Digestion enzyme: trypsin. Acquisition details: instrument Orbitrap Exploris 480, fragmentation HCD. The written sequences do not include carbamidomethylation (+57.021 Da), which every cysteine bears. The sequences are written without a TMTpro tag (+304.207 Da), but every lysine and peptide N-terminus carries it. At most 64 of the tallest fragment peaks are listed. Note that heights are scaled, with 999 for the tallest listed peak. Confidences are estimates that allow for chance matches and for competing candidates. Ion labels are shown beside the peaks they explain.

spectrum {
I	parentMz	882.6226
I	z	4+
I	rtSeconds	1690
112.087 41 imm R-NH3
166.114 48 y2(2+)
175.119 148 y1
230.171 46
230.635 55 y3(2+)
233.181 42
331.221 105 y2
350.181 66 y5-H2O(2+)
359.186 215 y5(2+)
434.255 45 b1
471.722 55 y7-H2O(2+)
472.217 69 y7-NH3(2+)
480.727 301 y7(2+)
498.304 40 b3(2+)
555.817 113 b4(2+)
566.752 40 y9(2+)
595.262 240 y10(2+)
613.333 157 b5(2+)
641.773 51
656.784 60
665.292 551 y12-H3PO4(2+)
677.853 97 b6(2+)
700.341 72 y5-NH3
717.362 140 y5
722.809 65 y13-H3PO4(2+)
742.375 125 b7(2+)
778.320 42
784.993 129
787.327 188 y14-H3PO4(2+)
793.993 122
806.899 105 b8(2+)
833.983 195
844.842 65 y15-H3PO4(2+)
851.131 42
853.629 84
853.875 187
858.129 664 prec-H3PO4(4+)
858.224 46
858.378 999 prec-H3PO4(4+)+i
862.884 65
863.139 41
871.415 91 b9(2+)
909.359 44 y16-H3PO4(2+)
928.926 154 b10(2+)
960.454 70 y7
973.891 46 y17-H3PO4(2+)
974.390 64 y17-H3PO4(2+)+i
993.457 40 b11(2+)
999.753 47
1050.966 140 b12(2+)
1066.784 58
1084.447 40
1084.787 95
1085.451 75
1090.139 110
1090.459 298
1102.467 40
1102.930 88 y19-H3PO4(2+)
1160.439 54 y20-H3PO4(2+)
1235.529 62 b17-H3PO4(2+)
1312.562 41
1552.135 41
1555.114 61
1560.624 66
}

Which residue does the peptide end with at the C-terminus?
Arginine, R.

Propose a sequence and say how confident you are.
EKEDDEEEEDEDAS[Phospho]GGDQDQEERR - secure, 99%

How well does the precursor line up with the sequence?
The expected m/z is 882.6229, making the error -0.4 ppm.

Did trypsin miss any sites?
2 (after K2 and R23).